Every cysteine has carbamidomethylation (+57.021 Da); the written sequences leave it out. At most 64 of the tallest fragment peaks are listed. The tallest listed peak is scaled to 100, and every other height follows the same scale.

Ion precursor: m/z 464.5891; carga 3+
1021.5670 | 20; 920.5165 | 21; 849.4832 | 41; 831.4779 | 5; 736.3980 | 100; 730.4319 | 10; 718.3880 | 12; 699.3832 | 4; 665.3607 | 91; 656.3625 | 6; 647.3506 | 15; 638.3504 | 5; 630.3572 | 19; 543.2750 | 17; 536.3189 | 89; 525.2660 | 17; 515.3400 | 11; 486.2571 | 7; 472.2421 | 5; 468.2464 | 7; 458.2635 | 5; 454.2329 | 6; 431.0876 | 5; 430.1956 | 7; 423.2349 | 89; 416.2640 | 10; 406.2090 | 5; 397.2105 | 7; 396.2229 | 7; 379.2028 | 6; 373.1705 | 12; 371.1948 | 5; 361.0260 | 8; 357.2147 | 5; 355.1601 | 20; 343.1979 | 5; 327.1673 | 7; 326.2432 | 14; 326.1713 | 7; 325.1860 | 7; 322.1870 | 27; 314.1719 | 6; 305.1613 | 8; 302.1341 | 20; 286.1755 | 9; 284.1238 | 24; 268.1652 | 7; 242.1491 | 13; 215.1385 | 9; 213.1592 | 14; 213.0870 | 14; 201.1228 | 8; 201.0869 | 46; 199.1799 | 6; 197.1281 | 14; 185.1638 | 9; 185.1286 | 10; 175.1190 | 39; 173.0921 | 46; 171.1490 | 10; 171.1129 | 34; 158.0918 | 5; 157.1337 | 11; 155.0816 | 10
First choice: GIAETALAELTFR
Posterior probability: 99%
PTMs: none; Calculated mass: 1390.7456 Da; Mass error: -0.1 ppm; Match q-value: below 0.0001; Protein's organism: Aquifex aeolicus; Order not fixed by the main ion series: G1-I2
Assignments: 155.0816 -> internal TA-H2O, 157.1337 -> internal IA-CO, 158.0918 -> y1-NH3, 171.1129 -> b2, 173.0921 -> internal TA, 175.1190 -> y1, 185.1286 -> internal IA, 197.1281 -> internal LT-H2O, 201.0869 -> internal AE, 215.1385 -> internal LT, 242.1491 -> b3, 268.1652 -> internal TAL-H2O, 284.1238 -> internal AET-H2O, 286.1755 -> internal TAL, 302.1341 -> internal AET, 305.1613 -> y2-NH3, 314.1719 -> internal IAE, 322.1870 -> y2, 343.1979 -> a4, 357.2147 -> internal TALA, 371.1948 -> b4, 373.1705 -> internal AETA, 406.2090 -> y3-NH3, 423.2349 -> y3, 454.2329 -> b5-H2O, 472.2421 -> b5, 525.2660 -> b6-H2O, 536.3189 -> y4, 543.2750 -> b6, 638.3504 -> b7-H2O, 647.3506 -> y5-H2O, 656.3625 -> b7, 665.3607 -> y5, 718.3880 -> y6-H2O, 736.3980 -> y6, 831.4779 -> y7-H2O, 849.4832 -> y7, 920.5165 -> y8, 1021.5670 -> y9

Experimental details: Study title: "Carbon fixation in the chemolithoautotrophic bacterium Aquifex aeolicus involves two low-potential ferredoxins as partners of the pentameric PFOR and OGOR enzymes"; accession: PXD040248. organism=Aquifex aeolicus. The sample: strain: VF5; material: cells; medium: SME mineral medium with thiosulfate under H2/CO2; time: late exponential phase; extract: total protein extract (5% SDS), S-Trap digestion. Proteins were proteolysed with trypsin. MS2 spectra: HCD, acquired on Q Exactive.